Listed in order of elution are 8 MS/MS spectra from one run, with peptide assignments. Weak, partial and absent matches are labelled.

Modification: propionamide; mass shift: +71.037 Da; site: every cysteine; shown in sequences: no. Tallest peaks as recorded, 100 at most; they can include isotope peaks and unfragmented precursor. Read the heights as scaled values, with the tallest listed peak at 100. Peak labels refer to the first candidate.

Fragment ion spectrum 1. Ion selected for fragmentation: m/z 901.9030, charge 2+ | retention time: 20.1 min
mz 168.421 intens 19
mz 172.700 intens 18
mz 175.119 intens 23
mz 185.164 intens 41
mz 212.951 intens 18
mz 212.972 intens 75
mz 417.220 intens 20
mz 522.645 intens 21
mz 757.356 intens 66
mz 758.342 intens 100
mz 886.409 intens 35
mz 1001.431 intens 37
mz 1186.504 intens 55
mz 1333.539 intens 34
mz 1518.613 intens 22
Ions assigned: 175.119 y1 +R, 417.220 y4 +GGQ, 757.356 y7 +PDQ, 886.409 y8 +E, 1001.431 y9 +N[Deamidated], 1186.504 y11 +GQ, 1333.539 y12 +M[Oxidation], 185.164 a2
Ranking:
* LVAGEM[Oxidation]GQN[Deamidated]EPDQGGQR (fair, 80%)
* LVAGEM[Oxidation]GQNEPDQ[Deamidated]GGQR (speculative, 5%)
Same sequence; the site is what is uncertain.

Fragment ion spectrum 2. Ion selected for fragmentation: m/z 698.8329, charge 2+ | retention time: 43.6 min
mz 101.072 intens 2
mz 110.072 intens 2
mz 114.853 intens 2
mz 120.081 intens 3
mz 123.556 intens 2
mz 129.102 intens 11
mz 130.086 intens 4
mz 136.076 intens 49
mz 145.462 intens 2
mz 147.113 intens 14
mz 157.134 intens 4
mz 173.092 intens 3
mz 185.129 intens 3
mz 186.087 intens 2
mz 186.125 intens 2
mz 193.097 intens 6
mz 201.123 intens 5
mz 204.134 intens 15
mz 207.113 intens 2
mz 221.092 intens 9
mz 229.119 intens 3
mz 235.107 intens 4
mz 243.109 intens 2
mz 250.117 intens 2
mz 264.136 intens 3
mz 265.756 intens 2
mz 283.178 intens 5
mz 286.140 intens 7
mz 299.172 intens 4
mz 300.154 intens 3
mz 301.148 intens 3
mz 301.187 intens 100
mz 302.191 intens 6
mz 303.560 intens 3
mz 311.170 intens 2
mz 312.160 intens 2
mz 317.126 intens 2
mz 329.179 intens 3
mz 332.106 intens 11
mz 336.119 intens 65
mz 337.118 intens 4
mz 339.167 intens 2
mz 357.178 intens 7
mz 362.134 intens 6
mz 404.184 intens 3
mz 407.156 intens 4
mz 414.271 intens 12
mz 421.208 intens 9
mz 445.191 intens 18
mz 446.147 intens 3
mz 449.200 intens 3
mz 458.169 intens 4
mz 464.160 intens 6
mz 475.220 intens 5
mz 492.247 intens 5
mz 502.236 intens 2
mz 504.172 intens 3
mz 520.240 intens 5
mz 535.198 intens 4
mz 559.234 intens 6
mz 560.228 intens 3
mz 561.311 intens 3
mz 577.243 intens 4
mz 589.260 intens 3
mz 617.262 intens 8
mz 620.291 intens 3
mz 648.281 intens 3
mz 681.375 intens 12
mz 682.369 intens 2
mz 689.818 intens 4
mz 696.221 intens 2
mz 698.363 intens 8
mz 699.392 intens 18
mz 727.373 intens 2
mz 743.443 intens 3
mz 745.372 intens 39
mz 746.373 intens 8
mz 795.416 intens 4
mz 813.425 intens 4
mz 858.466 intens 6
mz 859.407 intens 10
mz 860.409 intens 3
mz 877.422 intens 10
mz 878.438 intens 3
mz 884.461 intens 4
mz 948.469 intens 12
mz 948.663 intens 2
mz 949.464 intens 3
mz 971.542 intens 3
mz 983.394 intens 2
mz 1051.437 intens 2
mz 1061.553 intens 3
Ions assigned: 147.113 y1 +K, 204.134 y2 +G, 301.187 y3 +P, 414.271 y4 +I, 561.311 y5 +M[Oxidation], 877.422 y7 +NW[Oxidation], 948.469 y8 +A, 1061.553 y9 +L, 221.092 b2 +YG, 336.119 b3 +D, 449.200 b4 +L, 520.240 b5 +A, 983.394 b8 +NW[Oxidation]M[Oxidation], 129.102 y1-H2O, 130.086 y1-NH3, 186.125 y2-H2O, 283.178 y3-H2O, 813.425 y7-CH4SO, 884.461 y8-CH4SO, 502.236 b5-H2O, 617.262 b6-NH3, 193.097 a2, 421.208 a4, 492.247 a5, 157.134 internal-LA-CO, 185.129 internal-LA, 186.087 internal-AN, 201.123 internal-DL-CO, 229.119 internal-DL, 286.140 internal-GDL, 299.172 internal-LAN, 300.154 internal-DLA, 317.126 internal-NW[Oxidation], 357.178 internal-GDLA, 464.160 internal-NW[Oxidation]M[Oxidation], 535.198 internal-ANW[Oxidation]M[Oxidation], 577.243 internal-NW[Oxidation]M[Oxidation]I, 136.076 immonium Y, 302.191 y3+i, 949.464 y8+i
Ranking:
* YGDLANW[Oxidation]M[Oxidation]IPGK (fair, 75%)

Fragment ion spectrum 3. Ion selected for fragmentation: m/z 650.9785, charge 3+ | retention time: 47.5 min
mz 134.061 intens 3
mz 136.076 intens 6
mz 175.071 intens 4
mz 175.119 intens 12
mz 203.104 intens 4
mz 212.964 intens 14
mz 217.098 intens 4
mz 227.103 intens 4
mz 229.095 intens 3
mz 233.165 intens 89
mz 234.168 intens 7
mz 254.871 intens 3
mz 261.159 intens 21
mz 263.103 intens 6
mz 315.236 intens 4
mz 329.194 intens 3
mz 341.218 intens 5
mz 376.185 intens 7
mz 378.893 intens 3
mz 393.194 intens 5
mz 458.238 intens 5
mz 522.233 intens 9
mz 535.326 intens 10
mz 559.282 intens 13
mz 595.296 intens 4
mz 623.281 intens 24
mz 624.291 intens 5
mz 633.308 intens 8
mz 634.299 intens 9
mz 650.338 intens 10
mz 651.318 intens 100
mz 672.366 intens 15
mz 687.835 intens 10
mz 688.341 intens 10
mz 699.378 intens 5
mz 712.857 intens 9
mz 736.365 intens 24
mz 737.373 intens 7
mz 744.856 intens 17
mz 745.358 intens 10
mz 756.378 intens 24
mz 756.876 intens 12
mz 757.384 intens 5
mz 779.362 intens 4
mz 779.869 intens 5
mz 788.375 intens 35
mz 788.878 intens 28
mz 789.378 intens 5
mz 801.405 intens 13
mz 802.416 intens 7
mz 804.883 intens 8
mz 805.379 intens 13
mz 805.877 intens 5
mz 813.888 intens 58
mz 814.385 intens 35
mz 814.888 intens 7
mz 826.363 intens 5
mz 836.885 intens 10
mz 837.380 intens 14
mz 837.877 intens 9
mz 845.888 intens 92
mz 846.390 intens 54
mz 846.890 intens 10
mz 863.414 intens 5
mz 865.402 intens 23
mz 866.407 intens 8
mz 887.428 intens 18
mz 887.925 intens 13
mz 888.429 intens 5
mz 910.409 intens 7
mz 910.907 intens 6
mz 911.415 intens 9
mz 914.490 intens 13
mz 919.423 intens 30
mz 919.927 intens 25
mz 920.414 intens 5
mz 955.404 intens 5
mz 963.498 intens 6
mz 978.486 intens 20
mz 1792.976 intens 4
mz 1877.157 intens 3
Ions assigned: 175.119 y1 +R, 393.194 y3 +M[Oxidation]A, 522.233 y4 +E, 623.281 y5 +T, 736.365 y6 +L, 865.402 y7 +E, 978.486 y8 +L, 687.835 y12^2, 744.856 y13^2 +N, 788.375 y14^2 +S, 845.888 y15^2 +D, 919.423 y16^2 +F, 261.159 b2 +LF, 376.185 b3 +D, 779.869 b14^2, 329.194 y3-CH4SO, 458.238 y4-CH4SO, 559.282 y5-CH4SO, 672.366 y6-CH4SO, 801.405 y7-CH4SO, 914.490 y8-CH4SO, 712.857 y13-CH4SO^2, 756.378 y14-CH4SO^2, 779.362 y14-H2O^2, 813.888 y15-CH4SO^2, 836.885 y15-H2O^2, 837.380 y15-NH3^2, 887.428 y16-CH4SO^2, 910.409 y16-H2O^2, 233.165 a2, 229.095 internal-NN, 263.103 internal-FD, 234.168 a2+i, 688.341 y12^2+i, 737.373 y6+i, 745.358 y13^2+i, 756.876 y14-CH4SO^2+i, 757.384 y14-CH4SO^2+2i, 788.878 y14^2+i, 789.378 y14^2+2i, 814.385 y15-CH4SO^2+i, 814.888 y15-CH4SO^2+2i, 837.877 y15-NH3^2+i, 846.390 y15^2+i, 846.890 y15^2+2i, 866.407 y7+i, 887.925 y16-CH4SO^2+i, 888.429 y16-CH4SO^2+2i, 910.907 y16-H2O^2+i, 911.415 y16-H2O^2+2i, 919.927 y16^2+i
Ranking:
* LFDSNND[Dehydrated]GKLELTEM[Oxidation]AR (good, 85%)

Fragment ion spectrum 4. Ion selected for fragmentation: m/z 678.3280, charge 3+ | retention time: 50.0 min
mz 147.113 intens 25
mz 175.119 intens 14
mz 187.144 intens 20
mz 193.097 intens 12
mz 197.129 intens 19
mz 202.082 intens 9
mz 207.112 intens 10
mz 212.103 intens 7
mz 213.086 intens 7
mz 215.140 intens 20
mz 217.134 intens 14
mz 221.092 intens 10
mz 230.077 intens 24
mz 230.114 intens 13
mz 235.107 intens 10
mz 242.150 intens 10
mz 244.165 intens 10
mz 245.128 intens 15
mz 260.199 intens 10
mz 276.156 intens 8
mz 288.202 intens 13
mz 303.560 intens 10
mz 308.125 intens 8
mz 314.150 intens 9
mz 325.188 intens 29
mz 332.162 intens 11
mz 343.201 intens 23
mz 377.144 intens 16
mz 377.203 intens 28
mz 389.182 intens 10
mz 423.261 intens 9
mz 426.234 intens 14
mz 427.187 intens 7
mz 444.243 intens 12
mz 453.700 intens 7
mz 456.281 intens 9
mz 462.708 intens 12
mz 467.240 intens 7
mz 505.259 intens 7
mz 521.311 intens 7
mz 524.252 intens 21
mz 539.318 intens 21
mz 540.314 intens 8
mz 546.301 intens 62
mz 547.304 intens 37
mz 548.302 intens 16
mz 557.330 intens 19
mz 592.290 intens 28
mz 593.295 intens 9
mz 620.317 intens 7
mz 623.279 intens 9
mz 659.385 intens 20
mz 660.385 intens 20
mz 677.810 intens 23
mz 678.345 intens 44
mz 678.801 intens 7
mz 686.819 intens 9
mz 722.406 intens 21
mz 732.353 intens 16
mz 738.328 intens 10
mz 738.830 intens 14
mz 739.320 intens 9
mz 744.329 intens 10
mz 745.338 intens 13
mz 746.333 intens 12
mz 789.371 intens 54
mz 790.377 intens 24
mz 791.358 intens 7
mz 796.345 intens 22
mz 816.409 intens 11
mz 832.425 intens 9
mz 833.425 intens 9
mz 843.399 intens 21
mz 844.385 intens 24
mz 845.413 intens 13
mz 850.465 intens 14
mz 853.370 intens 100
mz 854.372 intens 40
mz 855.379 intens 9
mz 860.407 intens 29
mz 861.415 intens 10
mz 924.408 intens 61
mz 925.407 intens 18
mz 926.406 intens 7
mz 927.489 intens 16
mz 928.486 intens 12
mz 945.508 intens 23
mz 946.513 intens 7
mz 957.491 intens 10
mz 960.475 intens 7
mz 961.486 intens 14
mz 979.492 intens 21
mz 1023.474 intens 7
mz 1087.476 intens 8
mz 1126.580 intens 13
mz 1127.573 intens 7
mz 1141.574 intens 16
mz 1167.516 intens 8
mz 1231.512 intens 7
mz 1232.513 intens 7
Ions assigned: 147.113 y1 +K, 276.156 y2 +E, 377.203 y3 +T, 505.259 y4 +Q, 592.290 y5 +S, 739.320 y6 +M[Oxidation], 796.345 y7 +G, 853.370 y8 +G, 427.187 y8^2, 924.408 y9 +A, 462.708 y9^2, 1087.476 y10 +Y, 1231.512 y12 +SG, 738.328 y14^2 +PF, 215.140 b2 +IT, 343.201 b3 +Q, 456.281 b4 +L, 557.330 b5 +T, 945.508 b9, 732.353 y7-CH4SO, 789.371 y8-CH4SO, 860.407 y9-CH4SO, 453.700 y9-H2O^2, 1023.474 y10-CH4SO, 197.129 b2-H2O, 325.188 b3-H2O, 539.318 b5-H2O, 927.489 b9-H2O, 187.144 a2, 308.125 internal-SGY, 314.150 internal-PFS-H2O, 332.162 internal-PFS, 389.182 internal-PFSG, 444.243 internal-TQLT, 623.279 internal-PFSGYA, 593.295 y5+i, 738.830 y14^2+i, 790.377 y8-CH4SO+i, 854.372 y8+i, 855.379 y8+2i, 861.415 y9-CH4SO+i, 925.407 y9+i, 926.406 y9+2i, 928.486 b9-H2O+i, 946.513 b9+i, 1232.513 y12+i
Ranking:
* ITQLTPFSGYAGGM[Oxidation]SQTEK as its M+1 isotope (firm, 99%)

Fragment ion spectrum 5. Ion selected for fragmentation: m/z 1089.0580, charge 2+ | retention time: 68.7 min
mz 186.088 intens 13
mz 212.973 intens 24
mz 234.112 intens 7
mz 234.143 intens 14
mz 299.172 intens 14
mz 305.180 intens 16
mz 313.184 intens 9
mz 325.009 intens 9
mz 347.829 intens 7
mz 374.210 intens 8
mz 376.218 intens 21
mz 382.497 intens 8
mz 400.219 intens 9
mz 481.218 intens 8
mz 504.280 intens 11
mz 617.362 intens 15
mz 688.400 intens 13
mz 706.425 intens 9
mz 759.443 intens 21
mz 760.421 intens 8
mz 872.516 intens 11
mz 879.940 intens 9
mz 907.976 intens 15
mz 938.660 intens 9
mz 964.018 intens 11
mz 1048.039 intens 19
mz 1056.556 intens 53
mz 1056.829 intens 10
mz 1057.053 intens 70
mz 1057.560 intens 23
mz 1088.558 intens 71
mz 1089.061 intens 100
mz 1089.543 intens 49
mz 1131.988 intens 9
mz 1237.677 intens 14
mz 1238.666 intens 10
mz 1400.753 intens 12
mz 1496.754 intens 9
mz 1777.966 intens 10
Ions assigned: 234.143 y2 +SK, 305.180 y3 +A, 376.218 y4 +A, 504.280 y5 +Q, 617.362 y6 +L, 688.400 y7 +A, 759.443 y8 +A, 872.516 y9 +I, 1237.677 y12 +HDI, 1400.753 y13 +Y, 186.088 b2 +NA, 299.172 b3 +L, 400.219 b4 +T, 879.940 y16-H2O^2, 1056.556 parent-CH4SO^2, 1088.558 parent^2, 1057.053 parent-CH4SO^2+i, 1057.560 parent-CH4SO^2+2i, 1089.061 parent^2+i
Ranking:
* NALTTQM[Oxidation]YHDIIAALQAASK as its M+1 isotope (firm, 99%)

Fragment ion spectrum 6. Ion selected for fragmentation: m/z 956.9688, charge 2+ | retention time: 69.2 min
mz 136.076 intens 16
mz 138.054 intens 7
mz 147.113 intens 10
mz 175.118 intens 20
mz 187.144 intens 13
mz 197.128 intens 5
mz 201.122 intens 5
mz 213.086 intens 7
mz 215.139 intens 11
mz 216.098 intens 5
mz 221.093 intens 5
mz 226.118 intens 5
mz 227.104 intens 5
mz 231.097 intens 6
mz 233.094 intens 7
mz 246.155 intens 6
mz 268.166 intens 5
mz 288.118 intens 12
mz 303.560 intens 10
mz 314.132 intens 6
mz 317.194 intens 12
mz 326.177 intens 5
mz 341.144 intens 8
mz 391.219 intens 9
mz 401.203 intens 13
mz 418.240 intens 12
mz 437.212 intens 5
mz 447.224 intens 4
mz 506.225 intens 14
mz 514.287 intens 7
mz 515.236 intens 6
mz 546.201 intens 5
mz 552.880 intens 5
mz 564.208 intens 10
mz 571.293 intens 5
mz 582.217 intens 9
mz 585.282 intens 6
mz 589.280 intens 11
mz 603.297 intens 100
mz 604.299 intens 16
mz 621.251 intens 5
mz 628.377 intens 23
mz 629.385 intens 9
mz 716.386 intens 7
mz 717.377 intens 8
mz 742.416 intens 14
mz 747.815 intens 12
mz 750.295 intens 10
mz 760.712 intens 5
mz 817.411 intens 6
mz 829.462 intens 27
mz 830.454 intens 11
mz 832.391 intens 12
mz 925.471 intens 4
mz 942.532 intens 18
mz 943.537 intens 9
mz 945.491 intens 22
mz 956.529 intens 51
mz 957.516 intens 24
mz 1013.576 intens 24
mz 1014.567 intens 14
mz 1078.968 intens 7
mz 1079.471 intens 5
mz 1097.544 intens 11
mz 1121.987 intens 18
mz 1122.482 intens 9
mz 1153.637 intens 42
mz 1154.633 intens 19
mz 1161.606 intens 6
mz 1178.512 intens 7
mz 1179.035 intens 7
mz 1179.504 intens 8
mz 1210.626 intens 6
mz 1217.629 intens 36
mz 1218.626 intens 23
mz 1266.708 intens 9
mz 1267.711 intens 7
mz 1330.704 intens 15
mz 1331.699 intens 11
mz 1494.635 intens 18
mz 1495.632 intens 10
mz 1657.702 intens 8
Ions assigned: 175.118 y1 +R, 246.155 y2 +A, 317.194 y3 +A, 418.240 y4 +T, 628.377 y6 +PL, 742.416 y7 +N, 829.462 y8 +S, 942.532 y9 +L, 1013.576 y10 +A, 1217.629 y12 +GM[Oxidation], 1330.704 y13 +I, 221.093 b2 +YG, 582.217 b5 +MTE, 1153.637 y12-CH4SO, 1266.708 y13-CH4SO, 564.208 b5-H2O, 401.203 internal-TEIG, 136.076 immonium Y, 629.385 y6+i, 943.537 y9+i, 1154.633 y12-CH4SO+i, 1218.626 y12+i, 1267.711 y13-CH4SO+i, 1331.699 y13+i
Ranking:
* YGMTEIGM[Oxidation]ALSNPLTAAR as its M+1 isotope (firm, 99%)

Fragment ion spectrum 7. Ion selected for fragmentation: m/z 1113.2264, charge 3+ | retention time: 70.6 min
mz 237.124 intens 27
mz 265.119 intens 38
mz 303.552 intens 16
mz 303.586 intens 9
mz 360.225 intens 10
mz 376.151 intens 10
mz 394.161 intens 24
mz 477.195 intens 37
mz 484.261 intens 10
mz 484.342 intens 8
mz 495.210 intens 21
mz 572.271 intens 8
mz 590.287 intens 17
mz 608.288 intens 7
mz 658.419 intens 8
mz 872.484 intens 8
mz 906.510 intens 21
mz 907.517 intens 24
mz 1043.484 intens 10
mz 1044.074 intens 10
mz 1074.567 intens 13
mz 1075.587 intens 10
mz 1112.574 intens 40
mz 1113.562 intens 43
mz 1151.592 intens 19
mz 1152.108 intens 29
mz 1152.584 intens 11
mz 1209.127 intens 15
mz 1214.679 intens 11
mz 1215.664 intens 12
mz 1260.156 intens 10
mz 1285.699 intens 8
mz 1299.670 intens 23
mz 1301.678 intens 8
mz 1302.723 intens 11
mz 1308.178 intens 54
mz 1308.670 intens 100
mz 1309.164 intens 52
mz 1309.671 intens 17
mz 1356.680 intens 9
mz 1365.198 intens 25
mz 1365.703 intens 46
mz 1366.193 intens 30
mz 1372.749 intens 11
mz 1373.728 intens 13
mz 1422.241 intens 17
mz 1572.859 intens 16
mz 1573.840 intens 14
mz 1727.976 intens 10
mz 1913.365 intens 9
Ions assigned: 360.225 y4, 658.419 y7 +KAV, 1074.567 y11, 1372.749 y14 +AQV, 1572.859 y16 +SL, 1044.074 y20^2, 1151.592 y23^2 +GSA, 1209.127 y24^2 +D, 1308.178 y26^2 +PT, 1365.198 y27^2 +N, 265.119 b2 +TY, 394.161 b3 +E, 495.210 b4 +T, 608.288 b5 +I, 1299.670 y26-NH3^2, 1356.680 y27-NH3^2, 376.151 b3-H2O, 477.195 b4-H2O, 590.287 b5-H2O, 237.124 a2, 1308.670 y26^2+i, 1309.164 y26^2+2i, 1309.671 y26^2+3i, 1365.703 y27^2+i, 1366.193 y27^2+2i
Ranking:
* TYETINPTDGSALCQVSLAQVSDVDKAVAAAK as its M+1 isotope (good, 90%)

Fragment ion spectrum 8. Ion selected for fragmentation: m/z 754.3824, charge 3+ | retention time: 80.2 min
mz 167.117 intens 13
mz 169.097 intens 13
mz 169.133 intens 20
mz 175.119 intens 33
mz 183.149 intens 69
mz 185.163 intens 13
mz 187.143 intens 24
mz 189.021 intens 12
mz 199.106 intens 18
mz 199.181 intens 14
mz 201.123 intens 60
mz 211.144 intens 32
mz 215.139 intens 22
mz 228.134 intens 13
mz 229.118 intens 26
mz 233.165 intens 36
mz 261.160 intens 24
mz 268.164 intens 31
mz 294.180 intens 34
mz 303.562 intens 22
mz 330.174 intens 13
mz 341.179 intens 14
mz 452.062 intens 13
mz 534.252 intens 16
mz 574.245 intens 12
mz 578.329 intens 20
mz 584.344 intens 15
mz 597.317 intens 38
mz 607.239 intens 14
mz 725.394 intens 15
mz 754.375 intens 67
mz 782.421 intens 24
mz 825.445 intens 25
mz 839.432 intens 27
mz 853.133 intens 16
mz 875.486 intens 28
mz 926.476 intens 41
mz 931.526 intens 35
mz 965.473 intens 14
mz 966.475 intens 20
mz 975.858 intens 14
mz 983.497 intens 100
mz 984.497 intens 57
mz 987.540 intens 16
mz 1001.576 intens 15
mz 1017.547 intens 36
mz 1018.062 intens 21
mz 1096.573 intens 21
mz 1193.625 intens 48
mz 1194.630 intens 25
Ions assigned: 294.180 y2 +FK, 578.329 y5 +GQV, 725.394 y6 +F, 782.421 y7 +G, 839.432 y8 +G, 926.476 y9 +S, 983.497 y10 +G, 1096.573 y11 +I, 1193.625 y12 +P, 597.317 y12^2, 261.160 b2 +LF, 966.475 b8, 965.473 y10-H2O, 233.165 a2, 268.164 internal-PIG, 984.497 y10+i, 1194.630 y12+i
Ranking:
* LFNDFTEVTPIGSGGFGQVFK as its M+1 isotope (firm, 98%)

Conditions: The biological material was derived from Bos taurus. Conditions of this sample: strain: German Holstein; material: kidney cortex and medulla; medium: total mixed ration, 15% crude protein. Protease for the digest: trypsin. The measurements were made on Q Exactive HF.